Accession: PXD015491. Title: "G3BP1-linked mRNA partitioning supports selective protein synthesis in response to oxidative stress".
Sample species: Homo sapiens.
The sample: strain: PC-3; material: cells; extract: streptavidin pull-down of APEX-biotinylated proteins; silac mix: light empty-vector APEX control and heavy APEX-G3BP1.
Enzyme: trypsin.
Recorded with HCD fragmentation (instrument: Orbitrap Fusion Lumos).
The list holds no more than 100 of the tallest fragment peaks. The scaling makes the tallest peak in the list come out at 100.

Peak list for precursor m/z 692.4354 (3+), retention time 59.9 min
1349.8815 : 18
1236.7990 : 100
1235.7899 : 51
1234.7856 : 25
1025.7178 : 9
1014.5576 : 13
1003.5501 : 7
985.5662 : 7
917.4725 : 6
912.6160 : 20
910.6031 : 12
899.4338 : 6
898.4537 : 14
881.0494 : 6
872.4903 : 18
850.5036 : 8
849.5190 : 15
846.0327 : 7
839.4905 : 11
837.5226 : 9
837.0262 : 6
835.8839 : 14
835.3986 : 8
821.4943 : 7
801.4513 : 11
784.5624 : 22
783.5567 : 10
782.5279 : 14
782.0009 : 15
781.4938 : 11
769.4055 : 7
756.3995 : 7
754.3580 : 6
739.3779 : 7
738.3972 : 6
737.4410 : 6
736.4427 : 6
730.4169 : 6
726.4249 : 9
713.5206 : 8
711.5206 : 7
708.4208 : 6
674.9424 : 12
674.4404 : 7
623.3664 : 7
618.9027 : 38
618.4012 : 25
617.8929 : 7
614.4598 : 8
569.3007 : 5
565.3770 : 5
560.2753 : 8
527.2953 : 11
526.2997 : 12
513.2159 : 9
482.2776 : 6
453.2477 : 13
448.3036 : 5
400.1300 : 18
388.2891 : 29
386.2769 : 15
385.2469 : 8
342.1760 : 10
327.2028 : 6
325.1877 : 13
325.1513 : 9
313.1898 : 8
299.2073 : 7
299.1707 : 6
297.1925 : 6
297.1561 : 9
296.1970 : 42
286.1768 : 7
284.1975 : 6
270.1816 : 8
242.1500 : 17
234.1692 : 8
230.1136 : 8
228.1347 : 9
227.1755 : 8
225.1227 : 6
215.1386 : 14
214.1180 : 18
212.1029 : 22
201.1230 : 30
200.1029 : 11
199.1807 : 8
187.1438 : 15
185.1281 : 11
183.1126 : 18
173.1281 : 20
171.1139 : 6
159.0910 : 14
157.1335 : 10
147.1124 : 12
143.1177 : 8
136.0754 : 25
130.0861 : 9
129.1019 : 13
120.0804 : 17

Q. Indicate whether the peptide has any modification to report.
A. Yes; a heavy SILAC label on K19 and a heavy SILAC label on K20.

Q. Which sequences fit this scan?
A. VTIAQGGVLPNIQAVLLPK[Label:13C(6)15N(2)]K[Label:13C(6)15N(2)]
Match confidence: 0.99
Other candidates: none

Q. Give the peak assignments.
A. y3 +PK[Label:13C(6)15N(2)]K[Label:13C(6)15N(2)] 388.2891 | y5 +LL 614.4598 | y6 +V 713.5206 | y7 +A 784.5624 | y8 +Q 912.6160 | y9 +I 1025.7178 | y11 +PN 1236.7990 | y11^2 618.9027 | y12 +L 1349.8815 | y15^2 +GGV 782.0009 | y16^2 +Q 846.0327 | b2 +VT 201.1230 | b4 +IA 385.2469 | b8 726.4249 | b9 +L 839.4905 | y8-17^2 448.3036 | y16-17^2 837.5226 | b2-18 183.1126 | b3-18 296.1970 | b9-18 821.4943 | a2 173.1281 | internal GGV 214.1180 | internal GVL 270.1816 | internal AVL 284.1975 | internal TIA 286.1768 | internal QAV 299.1707 | internal LPN 325.1877 | internal GGVL 327.2028 | internal QGGV 342.1760 | internal PNIQ 453.2477

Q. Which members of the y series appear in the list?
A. y3, y5, y6, y7, y8, y9, y11, y12, y15 and y16.

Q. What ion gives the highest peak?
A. The ion y11 gives the peak at m/z 1236.7990; it corresponds to the last 11 residues (PNIQAVLLPKK), charge 1+.